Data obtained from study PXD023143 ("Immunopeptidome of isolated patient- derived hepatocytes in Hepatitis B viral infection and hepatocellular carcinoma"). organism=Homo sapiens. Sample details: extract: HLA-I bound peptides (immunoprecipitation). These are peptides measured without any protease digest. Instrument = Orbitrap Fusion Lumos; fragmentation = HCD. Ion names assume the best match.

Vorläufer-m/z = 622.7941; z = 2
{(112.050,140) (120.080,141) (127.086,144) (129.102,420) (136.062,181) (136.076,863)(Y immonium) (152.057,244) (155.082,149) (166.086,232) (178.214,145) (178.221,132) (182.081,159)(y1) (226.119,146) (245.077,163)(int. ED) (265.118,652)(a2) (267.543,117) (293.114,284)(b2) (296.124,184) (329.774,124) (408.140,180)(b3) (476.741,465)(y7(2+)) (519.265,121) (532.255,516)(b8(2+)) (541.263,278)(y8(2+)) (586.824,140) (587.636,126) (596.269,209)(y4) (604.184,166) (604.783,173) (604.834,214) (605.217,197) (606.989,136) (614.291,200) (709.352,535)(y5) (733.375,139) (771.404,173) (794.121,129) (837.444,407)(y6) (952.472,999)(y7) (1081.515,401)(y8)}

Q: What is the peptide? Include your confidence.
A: YEDKIREEY
Chance of being right: 0.99

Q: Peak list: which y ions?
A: y1, y4, y5, y6, y7 and y8.

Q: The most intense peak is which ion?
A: m/z: 952.472 | Ion: y7 | Description: the last 7 residues (DKIREEY), charge 1+

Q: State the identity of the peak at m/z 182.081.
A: m/z 182.081 is assigned as y1, that is, the last residue (Y), charge 1+.